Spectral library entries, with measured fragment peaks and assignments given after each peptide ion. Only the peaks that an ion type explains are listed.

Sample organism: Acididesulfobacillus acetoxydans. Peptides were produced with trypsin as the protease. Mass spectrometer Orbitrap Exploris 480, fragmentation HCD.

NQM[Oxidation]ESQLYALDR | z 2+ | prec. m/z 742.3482
101.072 11 immonium Q
175.120 35 y1
226.084 28 b2-NH3
243.111 62 b2
277.087 9 internal M[Oxidation]E
290.148 24 y2
373.121 10 b3-NH3
390.147 18 b3
403.234 28 y3
474.270 71 y4
519.191 17 b4
637.334 100 y5
676.322 14 y11-H2O^2
676.823 18 y11-NH3^2
710.354 13 precursor-CH4SO^2
750.419 57 y6
878.477 40 y7
965.511 83 y8
1076.552 22 y9-H2O
1094.558 75 y9
1177.591 49 y10-CH4SO
1241.588 55 y10
Conf.: almost certain

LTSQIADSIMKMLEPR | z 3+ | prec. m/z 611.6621
101.072 31 immonium Q
175.120 25 y1
187.145 71 a2
215.140 40 b2
216.100 55 internal SQ
272.174 84 y2
284.163 15 b3-H2O
452.744 15 y7^2
552.802 15 y9^2
645.340 44 y5
645.838 75 y11^2
702.374 46 y12^2
702.878 51 y12^2 M+1
757.894 31 y13-NH3^2
766.417 23 y13^2
773.444 32 y6
809.925 100 y14^2
860.450 34 y15^2
904.482 66 y7
1017.578 21 y8
1104.585 27 y9
1219.638 30 y10
1290.660 34 y11
Conf.: almost certain